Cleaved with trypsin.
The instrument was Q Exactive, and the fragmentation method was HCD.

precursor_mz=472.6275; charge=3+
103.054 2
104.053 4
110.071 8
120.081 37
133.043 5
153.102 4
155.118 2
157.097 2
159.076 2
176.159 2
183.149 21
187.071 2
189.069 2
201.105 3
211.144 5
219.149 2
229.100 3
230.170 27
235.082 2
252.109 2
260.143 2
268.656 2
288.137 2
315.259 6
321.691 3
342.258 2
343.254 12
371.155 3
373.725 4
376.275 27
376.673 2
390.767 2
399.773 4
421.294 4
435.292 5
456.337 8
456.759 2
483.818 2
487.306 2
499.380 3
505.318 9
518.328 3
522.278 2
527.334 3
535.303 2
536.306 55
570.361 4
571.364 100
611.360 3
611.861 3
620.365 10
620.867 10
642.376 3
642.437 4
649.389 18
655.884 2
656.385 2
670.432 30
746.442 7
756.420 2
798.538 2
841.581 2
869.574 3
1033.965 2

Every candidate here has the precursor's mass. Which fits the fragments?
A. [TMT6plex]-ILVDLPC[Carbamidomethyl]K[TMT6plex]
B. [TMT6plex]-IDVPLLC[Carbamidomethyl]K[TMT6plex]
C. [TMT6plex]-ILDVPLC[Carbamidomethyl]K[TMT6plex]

Option: C; peptide: [TMT6plex]-ILDVPLC[Carbamidomethyl]K[TMT6plex]. Matching b and y ions: 8 for A, 5 for B and 10 for C.

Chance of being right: 99%
Peak labels:
* 376.275 = y1
* 536.306 = y2
* 268.656 = y2 2+
* 649.389 = y3
* 746.442 = y4
* 373.725 = y4 2+
* 343.254 = b1
* 456.337 = b2
* 571.364 = b3
* 670.432 = b4
* 260.143 = y2-NH3 2+
* 315.259 = a1
* 642.437 = a4
* 183.149 = internal PL-CO
* 211.144 = internal PL
* 133.043 = Imm-C(cam)
* 230.170 = intact tag